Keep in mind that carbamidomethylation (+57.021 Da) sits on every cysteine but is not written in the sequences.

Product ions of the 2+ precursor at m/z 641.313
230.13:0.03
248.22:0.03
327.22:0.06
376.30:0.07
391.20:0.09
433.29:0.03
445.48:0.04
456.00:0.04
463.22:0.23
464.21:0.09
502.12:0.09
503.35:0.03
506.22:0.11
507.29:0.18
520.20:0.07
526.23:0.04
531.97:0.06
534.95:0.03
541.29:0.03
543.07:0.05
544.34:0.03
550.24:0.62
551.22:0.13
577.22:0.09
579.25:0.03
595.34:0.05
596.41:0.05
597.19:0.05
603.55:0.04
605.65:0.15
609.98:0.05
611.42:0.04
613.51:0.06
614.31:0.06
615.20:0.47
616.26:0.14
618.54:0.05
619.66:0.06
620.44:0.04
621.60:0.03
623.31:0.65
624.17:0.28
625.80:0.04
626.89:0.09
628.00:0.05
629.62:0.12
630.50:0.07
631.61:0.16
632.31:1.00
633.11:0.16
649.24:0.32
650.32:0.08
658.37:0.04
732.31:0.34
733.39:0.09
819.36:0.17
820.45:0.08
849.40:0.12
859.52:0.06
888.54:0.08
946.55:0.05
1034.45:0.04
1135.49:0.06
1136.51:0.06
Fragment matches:
248.22 y2
376.30 y3
463.22 y4
550.24 y5
649.24 y6
849.40 y8
526.23 y10^2
577.22 y11^2
520.20 b5
732.31 b7
819.36 b8
230.13 y2-H2O
502.12 b5-H2O
615.20 b6-H2O
632.31 precursor-H2O^2
464.21 y4 isotope
551.22 y5 isotope
616.26 b6-H2O isotope
650.32 y6 isotope
733.39 b7 isotope
820.45 b8 isotope
Possible peptides:
1) [+42.0106]-STSDSIVSSQTK, probability 99%
PTMs: acetylation on the N-terminus | Chemical formula: C51H88N14O24 | Share of listed intensity explained: 55% | Bonds covered: 9 of 11 | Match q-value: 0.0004 | Species: Escherichia coli

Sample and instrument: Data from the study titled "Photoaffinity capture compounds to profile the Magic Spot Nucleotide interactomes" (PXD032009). Organisms in this study: Escherichia coli and Salmonella enterica subsp. enterica serovar Typhimurium. Digestion protease: trypsin. MS2 resolution: low (0.5 m/z tolerance).